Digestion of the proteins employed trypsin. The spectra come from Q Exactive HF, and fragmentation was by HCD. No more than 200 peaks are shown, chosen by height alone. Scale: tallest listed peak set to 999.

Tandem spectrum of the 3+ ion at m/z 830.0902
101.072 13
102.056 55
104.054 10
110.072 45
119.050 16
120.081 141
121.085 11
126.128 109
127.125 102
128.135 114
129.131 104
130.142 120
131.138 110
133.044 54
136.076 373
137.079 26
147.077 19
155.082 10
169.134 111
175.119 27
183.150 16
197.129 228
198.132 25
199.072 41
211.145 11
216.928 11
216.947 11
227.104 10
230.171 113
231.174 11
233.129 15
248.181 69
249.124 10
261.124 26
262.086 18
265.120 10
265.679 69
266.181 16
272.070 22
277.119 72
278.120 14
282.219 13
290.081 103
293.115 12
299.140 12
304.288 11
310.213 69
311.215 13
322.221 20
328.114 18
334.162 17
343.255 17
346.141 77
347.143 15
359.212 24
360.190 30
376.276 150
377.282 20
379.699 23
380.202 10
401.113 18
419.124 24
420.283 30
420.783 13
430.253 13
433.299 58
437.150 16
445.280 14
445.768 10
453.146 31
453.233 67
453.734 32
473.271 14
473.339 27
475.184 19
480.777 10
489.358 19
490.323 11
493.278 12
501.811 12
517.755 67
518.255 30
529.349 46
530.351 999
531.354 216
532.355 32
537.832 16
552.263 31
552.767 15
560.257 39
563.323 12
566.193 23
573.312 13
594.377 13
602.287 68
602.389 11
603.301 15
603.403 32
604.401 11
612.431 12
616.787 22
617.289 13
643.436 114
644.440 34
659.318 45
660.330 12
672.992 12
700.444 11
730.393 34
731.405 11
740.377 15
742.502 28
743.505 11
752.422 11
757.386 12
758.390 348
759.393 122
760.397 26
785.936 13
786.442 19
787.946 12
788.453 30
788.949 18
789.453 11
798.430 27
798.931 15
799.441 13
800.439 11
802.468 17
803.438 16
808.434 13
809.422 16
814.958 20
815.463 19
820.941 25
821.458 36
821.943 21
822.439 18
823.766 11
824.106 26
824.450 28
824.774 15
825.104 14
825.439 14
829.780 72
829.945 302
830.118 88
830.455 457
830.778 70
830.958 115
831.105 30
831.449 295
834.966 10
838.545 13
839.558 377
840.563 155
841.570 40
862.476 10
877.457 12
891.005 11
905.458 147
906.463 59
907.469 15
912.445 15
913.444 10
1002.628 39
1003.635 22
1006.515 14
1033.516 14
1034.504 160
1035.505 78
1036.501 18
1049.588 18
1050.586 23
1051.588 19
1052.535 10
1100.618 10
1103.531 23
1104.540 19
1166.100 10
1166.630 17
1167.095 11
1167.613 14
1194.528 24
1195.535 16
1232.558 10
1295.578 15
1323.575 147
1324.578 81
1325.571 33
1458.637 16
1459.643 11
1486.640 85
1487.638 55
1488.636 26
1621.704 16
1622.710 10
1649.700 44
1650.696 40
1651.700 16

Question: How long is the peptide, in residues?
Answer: The peptide is 18 residues long.

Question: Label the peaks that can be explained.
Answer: imm E at 102.056, imm F at 120.081, imm F iso1 at 121.085, tag reporter at 126.128, tag reporter at 127.125, tag reporter at 128.135, tag reporter at 129.131, tag reporter at 130.142, tag reporter at 131.138, imm C(cam) at 133.044, imm Y at 136.076, imm Y iso1 at 137.079, PG internal at 155.082, PV-CO internal at 169.134, IP-CO internal at 183.150, PV internal at 197.129, PV internal iso1 at 198.132, IP internal at 211.145, whole tag at 230.171, whole tag iso1 at 231.174, YP-CO internal at 233.129, FE-CO internal at 249.124, YP internal at 261.124, EC(cam)-CO internal at 262.086, EY-CO internal at 265.120, y3(2+) at 265.679, y3(2+) iso1 at 266.181, EC(cam)-H2O internal at 272.070, FE internal at 277.119, FE internal iso1 at 278.120, EC(cam) internal at 290.081, EY internal at 293.115, PVI internal at 310.213, PVI internal iso1 at 311.215, y4(2+) at 322.221, b1 at 359.212, YPV internal at 360.190, y1 at 376.276, y1 iso1 at 377.282, EC(cam)E-H2O internal at 401.113, EC(cam)E internal at 419.124, y6(2+) at 420.283, y6(2+) iso1 at 420.783, b2 at 430.253, y2 at 433.299, FEC(cam) internal at 437.150, C(cam)EY internal at 453.146, y7(2+) at 501.811, y3 at 530.351, y3 iso1 at 531.354, y3 iso2 at 532.355, FEC(cam)E internal at 566.193, y4 at 643.436, y4 iso1 at 644.440, b5 at 659.318, a6 at 730.393, b6-H2O at 740.377, y5 at 742.502, y5 iso1 at 743.505, b6 at 758.390, b6 iso1 at 759.393, b6 iso2 at 760.397, y6 at 839.558, y6 iso1 at 840.563, y6 iso2 at 841.570, b7 at 905.458, b7 iso1 at 906.463, b7 iso2 at 907.469, y7 at 1002.628, y7 iso1 at 1003.635, b8 at 1034.504, b8 iso1 at 1035.505, b8 iso2 at 1036.501, b9 at 1194.528, b9 iso1 at 1195.535, a10 at 1295.578, b10 at 1323.575, b10 iso1 at 1324.578, b10 iso2 at 1325.571, a11 at 1458.637, a11 iso1 at 1459.643, b11 at 1486.640, b11 iso1 at 1487.638, b11 iso2 at 1488.636, a12 at 1621.704, a12 iso1 at 1622.710, b12 at 1649.700, b12 iso1 at 1650.696, b12 iso2 at 1651.700

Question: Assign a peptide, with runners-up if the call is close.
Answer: (tmt)-EAGDGVFEC(cam)EYYPVIPGK(tmt) - 0.99